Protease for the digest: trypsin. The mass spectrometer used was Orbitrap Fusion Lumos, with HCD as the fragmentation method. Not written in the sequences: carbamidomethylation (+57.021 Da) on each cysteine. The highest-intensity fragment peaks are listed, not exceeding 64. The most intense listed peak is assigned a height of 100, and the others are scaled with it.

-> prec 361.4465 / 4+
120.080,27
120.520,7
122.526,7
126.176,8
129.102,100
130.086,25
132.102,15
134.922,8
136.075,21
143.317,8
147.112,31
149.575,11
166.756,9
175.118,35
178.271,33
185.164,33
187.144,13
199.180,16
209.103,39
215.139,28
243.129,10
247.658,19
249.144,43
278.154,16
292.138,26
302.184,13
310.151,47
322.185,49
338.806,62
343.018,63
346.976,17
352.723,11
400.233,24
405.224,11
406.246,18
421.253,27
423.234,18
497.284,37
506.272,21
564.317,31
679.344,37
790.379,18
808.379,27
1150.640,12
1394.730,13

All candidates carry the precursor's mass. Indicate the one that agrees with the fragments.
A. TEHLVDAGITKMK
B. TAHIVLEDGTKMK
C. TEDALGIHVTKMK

Pick B, TAHIVLEDGTKMK.

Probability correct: 99%
Fragment matches: 147.11 -> y1 | 278.15 -> y2 | 406.25 -> y3 | 564.32 -> y5 | 679.34 -> y6 | 808.38 -> y7 | 310.15 -> b3 | 423.23 -> b4 | 129.10 -> y1-H2O | 130.09 -> y1-NH3 | 790.38 -> y7-H2O | 292.14 -> b3-H2O | 405.22 -> b4-H2O | 322.19 -> int(AHI) | 421.25 -> int(AHIV)